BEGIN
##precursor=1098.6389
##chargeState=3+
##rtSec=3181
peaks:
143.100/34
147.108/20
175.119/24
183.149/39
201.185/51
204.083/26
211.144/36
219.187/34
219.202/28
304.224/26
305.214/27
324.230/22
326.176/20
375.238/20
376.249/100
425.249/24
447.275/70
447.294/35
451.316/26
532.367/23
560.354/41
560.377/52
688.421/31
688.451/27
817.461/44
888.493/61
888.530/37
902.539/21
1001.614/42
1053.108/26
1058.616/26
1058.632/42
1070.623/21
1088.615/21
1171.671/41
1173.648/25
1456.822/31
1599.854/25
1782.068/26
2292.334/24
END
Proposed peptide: (itraq8)-AALQEALSTPILPLDVLADRPPEQK(itraq8)
How sure: 0.99
PTMs: an iTRAQ 8-plex tag on the N-terminus and an iTRAQ 8-plex tag on K25 | Formula: C134[13C]14H249N37[15N]2O44 | Theoretical neutral mass: 3292.8856 Da | Bond coverage: 13 of 24 | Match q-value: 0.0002
Annotation: internal PI-CO = 183.15; internal PI = 211.14; whole tag = 305.21; b1+ = 376.25; b2+ = 447.29; y1+ = 451.32; a3+ = 532.37; b3+ = 560.38; b4+ = 688.42; b5+ = 817.46; b6+ = 888.49; y5+ = 902.54; y16++ = 1053.11; y6+ = 1058.63; b8-H2O+ = 1070.62; b8+ = 1088.62; b9-H2O+ = 1171.67; y7+ = 1173.65; y10+ = 1456.82

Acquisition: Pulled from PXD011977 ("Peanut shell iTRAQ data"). Organism: Arachis hypogaea. Conditions of this sample: run type: fraction series; material: shell; extract: high-pH reversed-phase peptide fraction; itraq channels: mixed treatment conditions. The peptides come from proteins digested with trypsin. Measurements were performed with TripleTOF 5600 as the instrument.